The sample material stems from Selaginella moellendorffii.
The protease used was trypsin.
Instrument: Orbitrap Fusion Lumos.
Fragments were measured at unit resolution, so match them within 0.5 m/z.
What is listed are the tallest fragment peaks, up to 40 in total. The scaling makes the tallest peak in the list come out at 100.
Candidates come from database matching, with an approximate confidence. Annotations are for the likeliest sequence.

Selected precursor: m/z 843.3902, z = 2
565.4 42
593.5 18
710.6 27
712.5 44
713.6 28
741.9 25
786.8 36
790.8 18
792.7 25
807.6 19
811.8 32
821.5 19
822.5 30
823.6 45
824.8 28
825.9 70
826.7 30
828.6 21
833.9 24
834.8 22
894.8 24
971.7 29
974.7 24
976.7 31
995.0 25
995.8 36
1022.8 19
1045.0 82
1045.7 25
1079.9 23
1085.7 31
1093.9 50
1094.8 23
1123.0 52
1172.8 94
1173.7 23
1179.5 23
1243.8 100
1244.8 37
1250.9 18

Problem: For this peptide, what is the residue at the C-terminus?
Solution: Arginine, symbol R.

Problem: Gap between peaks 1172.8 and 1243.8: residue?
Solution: gap=71.0; residue=alanine (A); residue mass=71.0

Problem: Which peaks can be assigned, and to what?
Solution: 565.4 y4, 712.5 y5, 971.7 y7, 1085.7 y8, 1172.8 y9, 1243.8 y10, 974.7 b10, 1250.9 b12, 822.5 y6-H2O, 823.6 y6-NH3, 828.6 b9-H2O, 824.8 y6-NH3 iso1, 1173.7 y9 iso1, 1244.8 y10 iso1

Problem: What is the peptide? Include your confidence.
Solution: SANAVASNMQFEFNR
Certainty: near certain, 99%